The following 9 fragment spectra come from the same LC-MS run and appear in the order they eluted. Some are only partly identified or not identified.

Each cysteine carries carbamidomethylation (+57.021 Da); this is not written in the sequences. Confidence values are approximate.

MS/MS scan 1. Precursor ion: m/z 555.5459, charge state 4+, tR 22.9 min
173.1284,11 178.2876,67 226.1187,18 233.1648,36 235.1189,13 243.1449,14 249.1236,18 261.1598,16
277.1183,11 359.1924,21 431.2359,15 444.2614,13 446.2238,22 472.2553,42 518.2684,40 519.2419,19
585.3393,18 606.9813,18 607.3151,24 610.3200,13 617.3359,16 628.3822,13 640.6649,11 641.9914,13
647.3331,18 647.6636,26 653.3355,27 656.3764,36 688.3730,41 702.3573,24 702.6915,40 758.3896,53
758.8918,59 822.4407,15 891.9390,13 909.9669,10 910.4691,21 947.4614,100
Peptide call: none found
Neutral mass: 2218.154 Da

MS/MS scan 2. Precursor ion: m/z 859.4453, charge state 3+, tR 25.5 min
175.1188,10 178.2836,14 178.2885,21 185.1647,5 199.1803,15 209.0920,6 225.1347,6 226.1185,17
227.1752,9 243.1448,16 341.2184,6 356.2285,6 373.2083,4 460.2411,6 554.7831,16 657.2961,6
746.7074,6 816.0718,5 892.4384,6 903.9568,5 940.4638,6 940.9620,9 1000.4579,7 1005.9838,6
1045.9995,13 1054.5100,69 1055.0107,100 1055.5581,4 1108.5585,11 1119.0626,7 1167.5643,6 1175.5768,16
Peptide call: ILNKPMNMQLLGDAQPHTGGERR 90%
Precursor mass error: +1.1 ppm; Bonds covered: 7 of 22; Neutral mass: 2575.314 Da
Peak annotations: 175.1188 is y1, 199.1803 is a2, 226.1185 is internal-QP, 227.1752 is b2, 243.1448 is internal-NK, 341.2184 is b3, 356.2285 is internal-LNK, 554.7831 is y10²⁺, 892.4384 is y8-NH3, 940.4638 is y17²⁺, 940.9620 is y17²⁺+i, 1005.9838 is y18²⁺, 1045.9995 is y19-NH3²⁺, 1054.5100 is y19²⁺, 1055.0107 is y19²⁺+i, 1108.5585 is y10, 1175.5768 is y21²⁺

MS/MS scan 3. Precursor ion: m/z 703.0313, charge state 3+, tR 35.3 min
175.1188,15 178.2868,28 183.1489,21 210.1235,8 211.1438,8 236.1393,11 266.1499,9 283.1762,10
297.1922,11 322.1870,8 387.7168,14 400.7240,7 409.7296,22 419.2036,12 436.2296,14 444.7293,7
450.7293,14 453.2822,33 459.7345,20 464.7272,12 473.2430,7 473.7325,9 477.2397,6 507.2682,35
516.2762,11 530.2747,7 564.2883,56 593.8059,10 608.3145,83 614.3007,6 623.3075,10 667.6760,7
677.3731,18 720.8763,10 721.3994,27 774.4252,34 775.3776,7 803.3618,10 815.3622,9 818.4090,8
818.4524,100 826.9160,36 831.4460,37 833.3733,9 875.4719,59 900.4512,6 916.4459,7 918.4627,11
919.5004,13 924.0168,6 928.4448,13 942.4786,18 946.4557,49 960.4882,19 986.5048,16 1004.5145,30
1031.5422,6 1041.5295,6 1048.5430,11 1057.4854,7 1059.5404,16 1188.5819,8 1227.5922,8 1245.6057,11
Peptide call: unknown
Neutral mass: 2106.072 Da

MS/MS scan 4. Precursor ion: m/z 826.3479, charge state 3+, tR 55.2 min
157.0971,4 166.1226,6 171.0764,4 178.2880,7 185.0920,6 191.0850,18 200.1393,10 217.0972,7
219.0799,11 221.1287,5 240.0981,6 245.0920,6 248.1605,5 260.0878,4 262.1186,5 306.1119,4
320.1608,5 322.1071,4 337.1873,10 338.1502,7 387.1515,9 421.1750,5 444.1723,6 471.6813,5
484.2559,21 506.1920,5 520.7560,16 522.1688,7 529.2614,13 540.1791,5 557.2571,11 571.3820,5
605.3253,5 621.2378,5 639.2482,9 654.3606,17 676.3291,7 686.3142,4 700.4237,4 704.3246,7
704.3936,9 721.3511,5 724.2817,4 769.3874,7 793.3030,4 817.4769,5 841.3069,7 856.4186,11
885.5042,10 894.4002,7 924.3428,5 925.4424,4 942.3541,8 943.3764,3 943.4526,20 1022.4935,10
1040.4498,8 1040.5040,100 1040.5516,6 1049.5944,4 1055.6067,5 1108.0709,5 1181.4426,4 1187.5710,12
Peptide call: unassigned
Neutral mass: 2476.022 Da

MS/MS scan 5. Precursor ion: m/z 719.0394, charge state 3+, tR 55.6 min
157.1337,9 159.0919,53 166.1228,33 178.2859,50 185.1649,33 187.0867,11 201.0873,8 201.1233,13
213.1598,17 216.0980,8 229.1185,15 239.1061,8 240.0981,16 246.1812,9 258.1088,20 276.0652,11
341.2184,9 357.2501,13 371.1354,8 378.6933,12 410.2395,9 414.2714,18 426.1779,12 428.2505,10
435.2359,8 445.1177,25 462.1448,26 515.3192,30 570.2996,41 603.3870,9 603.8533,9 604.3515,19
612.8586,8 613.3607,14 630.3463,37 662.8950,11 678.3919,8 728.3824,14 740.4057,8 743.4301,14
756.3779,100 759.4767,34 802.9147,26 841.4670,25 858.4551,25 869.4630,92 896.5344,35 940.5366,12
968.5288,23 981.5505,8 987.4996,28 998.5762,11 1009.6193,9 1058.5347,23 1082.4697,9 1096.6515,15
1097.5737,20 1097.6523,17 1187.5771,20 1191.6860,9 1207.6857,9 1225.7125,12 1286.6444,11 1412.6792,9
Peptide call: no reliable match
Neutral mass: 2154.096 Da

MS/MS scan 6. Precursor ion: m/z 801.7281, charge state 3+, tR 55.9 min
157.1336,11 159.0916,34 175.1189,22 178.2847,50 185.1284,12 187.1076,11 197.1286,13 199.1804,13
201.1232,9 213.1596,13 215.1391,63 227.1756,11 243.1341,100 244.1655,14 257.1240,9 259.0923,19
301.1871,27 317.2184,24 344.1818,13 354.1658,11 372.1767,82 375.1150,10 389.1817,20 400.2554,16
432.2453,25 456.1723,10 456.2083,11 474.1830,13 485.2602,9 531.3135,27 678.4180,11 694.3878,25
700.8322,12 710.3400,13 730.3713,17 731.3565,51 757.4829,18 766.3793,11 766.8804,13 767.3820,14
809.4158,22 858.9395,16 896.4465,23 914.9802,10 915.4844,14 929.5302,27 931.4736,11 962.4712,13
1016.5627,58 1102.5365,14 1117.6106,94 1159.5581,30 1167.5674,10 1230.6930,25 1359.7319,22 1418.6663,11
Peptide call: not identified
Neutral mass: 2402.162 Da

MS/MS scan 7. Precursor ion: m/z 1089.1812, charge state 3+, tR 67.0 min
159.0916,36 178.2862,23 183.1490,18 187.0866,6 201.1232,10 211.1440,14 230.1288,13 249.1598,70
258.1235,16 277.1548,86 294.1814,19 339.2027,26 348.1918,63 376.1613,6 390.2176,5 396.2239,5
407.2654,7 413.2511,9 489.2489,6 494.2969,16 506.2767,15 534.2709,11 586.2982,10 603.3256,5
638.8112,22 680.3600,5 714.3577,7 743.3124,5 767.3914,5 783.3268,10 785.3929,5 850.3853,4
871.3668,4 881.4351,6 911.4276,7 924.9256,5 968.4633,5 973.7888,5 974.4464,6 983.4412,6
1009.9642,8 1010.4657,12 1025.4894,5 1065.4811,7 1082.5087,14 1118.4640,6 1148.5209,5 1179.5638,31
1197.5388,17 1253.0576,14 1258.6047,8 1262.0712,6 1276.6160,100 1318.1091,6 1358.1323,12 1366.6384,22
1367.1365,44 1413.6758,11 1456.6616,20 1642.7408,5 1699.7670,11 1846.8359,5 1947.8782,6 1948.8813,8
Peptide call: unidentified
Neutral mass: 3264.522 Da

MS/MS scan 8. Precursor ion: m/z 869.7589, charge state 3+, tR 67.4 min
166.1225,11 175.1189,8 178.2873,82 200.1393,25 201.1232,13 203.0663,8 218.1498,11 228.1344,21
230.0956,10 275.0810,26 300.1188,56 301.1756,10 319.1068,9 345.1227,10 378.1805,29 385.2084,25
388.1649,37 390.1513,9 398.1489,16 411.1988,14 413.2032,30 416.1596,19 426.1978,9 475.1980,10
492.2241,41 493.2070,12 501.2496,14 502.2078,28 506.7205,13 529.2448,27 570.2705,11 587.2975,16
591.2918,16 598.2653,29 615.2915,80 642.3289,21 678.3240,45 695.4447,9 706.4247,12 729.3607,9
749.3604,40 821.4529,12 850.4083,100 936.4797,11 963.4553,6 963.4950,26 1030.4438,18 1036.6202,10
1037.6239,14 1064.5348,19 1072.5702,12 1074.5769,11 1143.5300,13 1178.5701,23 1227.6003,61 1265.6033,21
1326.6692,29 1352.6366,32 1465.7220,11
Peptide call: no confident match
Neutral mass: 2606.255 Da

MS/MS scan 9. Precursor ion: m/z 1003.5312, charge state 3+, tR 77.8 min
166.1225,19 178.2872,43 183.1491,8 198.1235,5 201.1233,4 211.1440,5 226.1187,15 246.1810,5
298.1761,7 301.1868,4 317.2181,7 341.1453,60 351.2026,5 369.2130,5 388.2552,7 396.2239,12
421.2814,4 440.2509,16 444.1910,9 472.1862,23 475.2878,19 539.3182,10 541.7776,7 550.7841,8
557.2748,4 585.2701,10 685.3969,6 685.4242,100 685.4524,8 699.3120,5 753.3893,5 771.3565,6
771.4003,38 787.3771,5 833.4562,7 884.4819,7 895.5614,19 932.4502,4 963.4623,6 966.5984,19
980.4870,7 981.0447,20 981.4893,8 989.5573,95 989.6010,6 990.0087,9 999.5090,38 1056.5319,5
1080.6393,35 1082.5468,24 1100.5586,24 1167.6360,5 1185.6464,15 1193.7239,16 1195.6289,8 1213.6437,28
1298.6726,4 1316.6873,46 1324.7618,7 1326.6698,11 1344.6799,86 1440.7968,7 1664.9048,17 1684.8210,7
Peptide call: no reliable match
Neutral mass: 3007.572 Da

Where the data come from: organism=Escherichia coli. The study develops and validates false-discovery-rate estimation for protein-protein interactions identified by crosslinking mass spectrometry in E. coli. In this dataset, complexes affinity-purified from E. coli K12 strains with endogenously SPA-tagged RpoB, NusG or YacL were crosslinked with the photoactivatable crosslinker sulfo-SDA. Crosslinked peptides were separated by size exclusion and acquired per fraction in duplicate injections to map the binding site of YacL on RNA polymerase. Sample conditions: run type: fraction series; strain: K12; material: affinity pull-down eluate from cell lysate; genotype: SPA-tagged nusG; treatment: anti-FLAG pull-down, bait NusG; extract: sulfo-SDA crosslinked tryptic peptides, peptide size exclusion fraction; fraction: SEC fraction 08. The protein sample was treated with trypsin for digestion. The peptides were measured on Orbitrap Fusion Lumos.